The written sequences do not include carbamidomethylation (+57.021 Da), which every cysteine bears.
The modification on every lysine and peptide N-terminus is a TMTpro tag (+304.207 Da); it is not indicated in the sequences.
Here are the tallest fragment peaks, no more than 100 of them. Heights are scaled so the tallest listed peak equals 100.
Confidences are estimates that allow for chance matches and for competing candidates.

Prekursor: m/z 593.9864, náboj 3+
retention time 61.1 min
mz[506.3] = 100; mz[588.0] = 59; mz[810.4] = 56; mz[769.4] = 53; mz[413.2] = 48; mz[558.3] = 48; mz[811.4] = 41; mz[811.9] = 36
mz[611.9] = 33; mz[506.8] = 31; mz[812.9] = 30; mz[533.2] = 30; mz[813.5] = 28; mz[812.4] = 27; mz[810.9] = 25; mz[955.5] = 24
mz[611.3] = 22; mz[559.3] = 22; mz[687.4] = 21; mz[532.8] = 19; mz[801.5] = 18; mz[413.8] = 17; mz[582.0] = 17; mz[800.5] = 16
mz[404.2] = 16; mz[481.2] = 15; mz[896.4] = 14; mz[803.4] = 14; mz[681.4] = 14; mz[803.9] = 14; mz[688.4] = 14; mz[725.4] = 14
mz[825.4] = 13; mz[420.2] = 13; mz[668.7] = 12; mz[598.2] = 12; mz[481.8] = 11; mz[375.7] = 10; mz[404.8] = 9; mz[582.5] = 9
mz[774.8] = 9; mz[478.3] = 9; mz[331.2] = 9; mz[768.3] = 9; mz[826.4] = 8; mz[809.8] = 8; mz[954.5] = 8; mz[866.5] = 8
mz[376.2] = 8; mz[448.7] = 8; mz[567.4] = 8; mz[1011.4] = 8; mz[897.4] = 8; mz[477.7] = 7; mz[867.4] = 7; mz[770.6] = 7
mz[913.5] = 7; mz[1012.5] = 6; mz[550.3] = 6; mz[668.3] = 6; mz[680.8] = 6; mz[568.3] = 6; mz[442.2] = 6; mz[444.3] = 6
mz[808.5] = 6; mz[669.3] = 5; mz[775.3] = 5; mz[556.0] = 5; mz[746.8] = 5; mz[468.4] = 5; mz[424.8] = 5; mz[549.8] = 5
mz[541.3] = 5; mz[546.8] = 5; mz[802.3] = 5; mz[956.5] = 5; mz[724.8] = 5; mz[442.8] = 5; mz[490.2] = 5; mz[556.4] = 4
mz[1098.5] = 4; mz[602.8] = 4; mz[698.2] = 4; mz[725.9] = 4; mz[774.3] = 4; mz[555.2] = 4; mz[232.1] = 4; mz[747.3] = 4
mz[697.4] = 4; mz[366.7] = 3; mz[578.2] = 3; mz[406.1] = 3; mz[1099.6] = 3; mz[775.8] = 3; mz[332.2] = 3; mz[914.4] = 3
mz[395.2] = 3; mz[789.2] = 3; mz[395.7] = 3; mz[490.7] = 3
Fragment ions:
413.2  y(7)^2
468.4  b(1)
478.3  y(8)^2 or b(5)^2
506.3  y(9)^2
588.0  parent-18^3
598.2  y(5)
769.4  b(3)
770.6  b(3) isotope
803.4  b(11)^2
825.4  y(7)
954.5  y(8)
955.5  b(5)
956.5  b(5) isotope
1011.4  y(9)
Proposed peptides:
  YWDGEARPVNLR: very high
Chemical formula: C74[13C]7H123N21[15N]2O22 | Monoisotopic mass: 1778.9389 Da | Precursor error: -0.8 ppm | Backbone bonds with an ion: 6 of 11 | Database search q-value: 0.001 | Precursor neutral mass: 1778.937 Da

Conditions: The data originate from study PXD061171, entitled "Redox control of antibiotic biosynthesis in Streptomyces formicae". The sample originates from Streptomyces formicae. The sample: material: whole-cell biomass; medium: SFM agar; time: 5 days growth. Digested with trypsin. Run on Orbitrap Eclipse, fragmented with CID. Fragment m/z values are accurate only to about 0.5.